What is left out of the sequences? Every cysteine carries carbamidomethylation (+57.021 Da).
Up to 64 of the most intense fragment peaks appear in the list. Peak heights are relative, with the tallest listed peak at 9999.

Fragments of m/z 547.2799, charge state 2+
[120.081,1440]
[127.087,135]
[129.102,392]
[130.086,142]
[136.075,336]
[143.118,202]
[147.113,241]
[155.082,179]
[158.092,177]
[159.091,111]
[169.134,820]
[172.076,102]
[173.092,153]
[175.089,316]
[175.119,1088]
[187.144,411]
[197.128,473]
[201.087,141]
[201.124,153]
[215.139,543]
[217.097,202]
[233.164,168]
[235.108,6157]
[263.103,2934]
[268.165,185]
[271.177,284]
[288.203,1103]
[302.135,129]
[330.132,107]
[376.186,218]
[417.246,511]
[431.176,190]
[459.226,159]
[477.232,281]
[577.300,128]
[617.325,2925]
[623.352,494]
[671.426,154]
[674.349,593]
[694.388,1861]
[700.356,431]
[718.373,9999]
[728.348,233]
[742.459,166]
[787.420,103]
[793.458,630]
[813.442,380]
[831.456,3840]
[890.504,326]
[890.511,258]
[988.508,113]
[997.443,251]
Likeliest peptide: N[Deamidated]FITAEELR
Confidence: firm, 98%
Calculated monoisotopic mass: 1092.5451 Da
Bond coverage: 6 of 8
Order taken from the database: N1-F2, A5-E6
Peak labels: 718.373 [y6] | 235.108 [a2] | 831.456 [y7] | 263.103 [b2] | 617.325 [y5] | 120.081 [immonium F] | 288.203 [y2] | 175.119 [y1] | 215.139 [internal IT] | 417.246 [y3] | 197.128 [internal IT-18] | 700.356 [y6-18] | 187.144 [internal IT-28] | 813.442 [y7-18] | 271.177 [y2-17] | 477.232 [b4] | 376.186 [b3] | 431.176 [internal TAEE] | 155.082 [internal TA-18] | 158.092 [y1-17] | 459.226 [b4-18] | 173.092 [internal TA] | 201.087 [internal AE] | 302.135 [internal TAE] | 330.132 [internal AEE]

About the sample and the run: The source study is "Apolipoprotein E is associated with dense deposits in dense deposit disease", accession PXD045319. The sample derives from Homo sapiens. Sample details: material: laser-microdissected glomeruli (FFPE kidney biopsy). Digested with trypsin.